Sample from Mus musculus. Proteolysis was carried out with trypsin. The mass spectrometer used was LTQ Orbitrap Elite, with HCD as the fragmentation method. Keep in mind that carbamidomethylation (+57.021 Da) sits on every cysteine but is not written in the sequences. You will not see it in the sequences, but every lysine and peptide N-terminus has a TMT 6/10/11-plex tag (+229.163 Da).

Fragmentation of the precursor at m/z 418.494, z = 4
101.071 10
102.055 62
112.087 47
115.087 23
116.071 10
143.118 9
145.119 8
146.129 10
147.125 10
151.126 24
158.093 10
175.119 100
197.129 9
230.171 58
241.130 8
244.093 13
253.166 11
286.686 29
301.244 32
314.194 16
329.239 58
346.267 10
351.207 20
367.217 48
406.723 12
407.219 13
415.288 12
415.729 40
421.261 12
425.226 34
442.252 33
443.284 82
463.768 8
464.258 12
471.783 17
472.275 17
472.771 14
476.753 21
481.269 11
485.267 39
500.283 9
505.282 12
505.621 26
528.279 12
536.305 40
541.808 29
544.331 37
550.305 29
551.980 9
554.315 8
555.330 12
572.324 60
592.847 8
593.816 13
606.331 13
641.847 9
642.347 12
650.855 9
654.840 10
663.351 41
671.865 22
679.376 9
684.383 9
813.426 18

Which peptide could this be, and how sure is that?
VNELREELQRR, 0.99

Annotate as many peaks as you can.
mz,ion
101.071,Q immonium
102.055,E immonium
112.087,R-NH3 immonium
158.093,y1-NH3
175.119,y1
230.171,whole tag
244.093,int NE
286.686,y4 2+
301.244,a1
314.194,y2-NH3
329.239,b1
351.207,y5 2+
367.217,y8 3+
406.723,y6-H2O 2+
407.219,y6-NH3 2+
415.288,a2
415.729,y6 2+
421.261,b5 2+
442.252,y3-NH3
443.284,b2
485.267,y7-NH3 2+
528.279,int ELRE
541.808,y8-NH3 2+
544.331,a3
550.305,b7 2+
554.315,b3-H2O
572.324,b3
606.331,y9-NH3 2+
663.351,y10-NH3 2+
671.865,y10 2+
684.383,y5-NH3
813.426,y6-NH3